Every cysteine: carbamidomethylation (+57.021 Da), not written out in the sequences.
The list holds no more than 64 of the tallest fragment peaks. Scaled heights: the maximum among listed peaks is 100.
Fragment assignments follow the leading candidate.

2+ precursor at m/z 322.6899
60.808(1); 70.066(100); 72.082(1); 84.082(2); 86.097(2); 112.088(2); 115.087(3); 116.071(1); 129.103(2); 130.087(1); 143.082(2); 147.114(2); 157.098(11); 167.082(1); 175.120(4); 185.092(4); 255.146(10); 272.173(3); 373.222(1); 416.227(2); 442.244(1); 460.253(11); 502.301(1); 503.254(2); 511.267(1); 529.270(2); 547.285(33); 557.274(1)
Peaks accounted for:
- K-NH3 immonium, 84.082
- a2, 115.087
- y1-H2O, 129.103
- y1-NH3, 130.087
- b2, 143.082
- y1, 147.114
- y6, 502.301
Candidates: {"AAAAAAAK": 0.90}
Elemental formula: C27H49N9O9
Bond coverage: 2 of 7
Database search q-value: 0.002
Neutral mass: 643.365 Da

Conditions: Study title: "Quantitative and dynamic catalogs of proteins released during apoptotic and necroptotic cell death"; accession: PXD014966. Source organism: Homo sapiens. Sample details: time: 3 h; method: label-free. For digestion, trypsin was used. The fragments were produced by HCD.